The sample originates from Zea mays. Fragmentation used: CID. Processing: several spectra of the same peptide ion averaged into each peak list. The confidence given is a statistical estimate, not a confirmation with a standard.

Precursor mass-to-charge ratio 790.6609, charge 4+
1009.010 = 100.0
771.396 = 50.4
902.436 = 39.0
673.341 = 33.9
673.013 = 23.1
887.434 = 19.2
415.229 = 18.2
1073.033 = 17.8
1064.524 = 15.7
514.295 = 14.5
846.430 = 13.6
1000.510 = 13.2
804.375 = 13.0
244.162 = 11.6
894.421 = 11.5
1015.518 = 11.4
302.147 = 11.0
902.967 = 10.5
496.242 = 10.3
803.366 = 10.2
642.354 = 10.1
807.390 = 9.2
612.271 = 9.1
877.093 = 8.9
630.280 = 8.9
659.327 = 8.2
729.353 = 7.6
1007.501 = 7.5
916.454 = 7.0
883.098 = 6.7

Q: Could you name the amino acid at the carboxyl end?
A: Residue: lysine (K).

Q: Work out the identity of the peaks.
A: 244.16 = y2 +PK, 496.24 = y4 +HD, 807.39 = y7 +PVD, 894.42 = y8 +S, 1007.50 = y9 +I, 846.43 = y15++, 902.97 = y16++ +L, 1009.01 = y18++ +PD, 673.01 = y18+++, 1073.03 = y19++ +Q, 302.15 = b3 +MAV, 415.23 = b4 +L, 514.30 = b5 +V, 642.35 = b6 +Q, 771.40 = b7 +E, 902.44 = b8 +M, 1015.52 = b9 +L, 1000.51 = y18-NH3++, 1064.52 = y19-NH3++, 659.33 = int. PDLSFV, 673.34 = y18+++ isotope

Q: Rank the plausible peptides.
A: MAVLVQEMLQPDLSFVLHTISPVDHDPK (high)

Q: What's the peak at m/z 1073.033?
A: The m/z 1073.033 peak is y19++, meaning the last 19 residues (QPDLSFVLHTISPVDHDPK), charge 2+.